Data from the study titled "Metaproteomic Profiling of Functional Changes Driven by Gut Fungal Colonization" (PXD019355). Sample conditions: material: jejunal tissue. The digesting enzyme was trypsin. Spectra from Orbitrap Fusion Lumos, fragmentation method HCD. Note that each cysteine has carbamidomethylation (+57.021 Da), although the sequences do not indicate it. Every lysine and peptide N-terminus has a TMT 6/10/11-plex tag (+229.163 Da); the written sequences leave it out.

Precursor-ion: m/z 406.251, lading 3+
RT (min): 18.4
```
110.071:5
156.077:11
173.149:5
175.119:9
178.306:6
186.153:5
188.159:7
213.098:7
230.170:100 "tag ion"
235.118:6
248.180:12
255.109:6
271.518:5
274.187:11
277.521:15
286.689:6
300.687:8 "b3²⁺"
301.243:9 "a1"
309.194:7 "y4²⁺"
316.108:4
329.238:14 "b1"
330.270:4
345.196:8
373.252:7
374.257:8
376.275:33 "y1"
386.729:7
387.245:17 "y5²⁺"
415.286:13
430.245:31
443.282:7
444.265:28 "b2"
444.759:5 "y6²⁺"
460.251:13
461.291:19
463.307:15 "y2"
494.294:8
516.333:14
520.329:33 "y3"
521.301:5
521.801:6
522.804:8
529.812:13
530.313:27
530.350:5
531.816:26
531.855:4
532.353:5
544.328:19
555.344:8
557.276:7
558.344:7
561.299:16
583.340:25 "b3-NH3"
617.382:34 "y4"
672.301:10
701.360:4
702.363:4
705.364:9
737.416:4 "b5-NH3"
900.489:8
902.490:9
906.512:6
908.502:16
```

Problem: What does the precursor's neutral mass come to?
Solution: A neutral mass of 1215.731 Da follows from (m/z − 1.00728) × 3.

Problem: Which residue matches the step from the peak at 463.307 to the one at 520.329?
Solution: The gap is 57.022, which matches glycine (G), residue mass 57.021.

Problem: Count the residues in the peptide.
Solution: Its length is 7 residues.

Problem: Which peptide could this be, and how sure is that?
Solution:
1. VDRPGSK, 0.99

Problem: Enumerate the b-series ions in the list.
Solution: b1, b2 and b3.

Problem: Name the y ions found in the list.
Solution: y1, y2, y3, y4, y5 and y6.